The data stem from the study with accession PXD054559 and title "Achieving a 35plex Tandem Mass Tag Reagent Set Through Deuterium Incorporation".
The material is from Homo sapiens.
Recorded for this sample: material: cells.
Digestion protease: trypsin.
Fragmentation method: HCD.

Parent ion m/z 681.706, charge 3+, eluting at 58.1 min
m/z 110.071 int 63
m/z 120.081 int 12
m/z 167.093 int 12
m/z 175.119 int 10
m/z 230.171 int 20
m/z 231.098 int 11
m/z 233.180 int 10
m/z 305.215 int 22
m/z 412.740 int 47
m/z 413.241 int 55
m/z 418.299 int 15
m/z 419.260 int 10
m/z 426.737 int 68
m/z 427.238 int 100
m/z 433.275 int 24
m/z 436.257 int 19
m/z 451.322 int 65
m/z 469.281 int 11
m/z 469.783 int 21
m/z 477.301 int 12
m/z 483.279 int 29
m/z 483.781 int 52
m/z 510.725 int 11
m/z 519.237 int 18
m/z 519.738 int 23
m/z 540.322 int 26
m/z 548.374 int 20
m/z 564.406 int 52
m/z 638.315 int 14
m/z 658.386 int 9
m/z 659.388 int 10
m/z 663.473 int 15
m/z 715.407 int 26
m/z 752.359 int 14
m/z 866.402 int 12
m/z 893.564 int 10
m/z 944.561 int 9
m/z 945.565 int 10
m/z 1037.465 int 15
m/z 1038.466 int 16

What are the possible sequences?
#1 (tmtpro)-MSDNNNGLTEVLK(tmtpro): confident

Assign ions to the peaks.
451.322 → y1
564.406 → y2
663.473 → y3
893.564 → y5
436.257 → b1
638.315 → b3
752.359 → b4
866.402 → b5
1037.465 → b7
305.215 → cleaved tag
1038.466 → b7 iso1

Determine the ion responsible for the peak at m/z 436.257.
m/z 436.257 represents b1, namely the first residue (M), charge 1+.

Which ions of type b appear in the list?
b1, b3, b4, b5 and b7.

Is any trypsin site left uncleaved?
It has none.